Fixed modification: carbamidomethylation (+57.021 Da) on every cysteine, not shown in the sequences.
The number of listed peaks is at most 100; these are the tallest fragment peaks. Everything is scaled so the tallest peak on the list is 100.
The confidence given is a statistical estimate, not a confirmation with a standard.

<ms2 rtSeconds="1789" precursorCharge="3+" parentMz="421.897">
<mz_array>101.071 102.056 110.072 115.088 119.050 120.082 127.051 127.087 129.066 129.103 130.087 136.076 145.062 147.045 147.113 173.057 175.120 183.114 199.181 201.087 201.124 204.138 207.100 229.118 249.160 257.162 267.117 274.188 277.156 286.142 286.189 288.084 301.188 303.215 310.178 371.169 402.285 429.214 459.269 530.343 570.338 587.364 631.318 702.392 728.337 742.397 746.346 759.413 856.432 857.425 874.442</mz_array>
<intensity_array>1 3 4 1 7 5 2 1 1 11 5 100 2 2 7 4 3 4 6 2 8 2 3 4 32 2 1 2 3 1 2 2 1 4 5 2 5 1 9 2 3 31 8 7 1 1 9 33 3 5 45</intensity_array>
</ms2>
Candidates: {"YIIDGDGQVRK": "firm, 99%"}
Modifications: none
Protein: Gamma-glutamyl phosphate reductase (proA, A0A0B7GY54)
Protein positions: 418-428
Measured neutral mass: 1262.669 Da
Residues the ladder does not order: Y1-I2
Identified fragments: 101.071 (immonium Q), 129.103 (y1-H2O), 130.087 (y1-NH3), 136.076 (immonium Y), 145.062 (int(DG-CO)), 147.113 (y1), 173.057 (int(DG)), 201.124 (int(ID-CO)), 229.118 (int(ID)), 249.160 (a2), 257.162 (y4-NH3^2+), 277.156 (b2), 286.142 (int(IDG)), 286.189 (y2-NH3), 288.084 (int(DGD)), 303.215 (y2), 402.285 (y3), 429.214 (y8-NH3^2+), 530.343 (y4), 570.338 (y5-NH3), 587.364 (y5), 702.392 (y6), 759.413 (y7), 856.432 (y8-H2O), 874.442 (y8)

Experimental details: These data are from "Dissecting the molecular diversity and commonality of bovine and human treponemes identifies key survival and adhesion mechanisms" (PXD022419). Experimental condition: material: cell pellet. The proteins had been digested by trypsin. Note that the instrument was Q Exactive.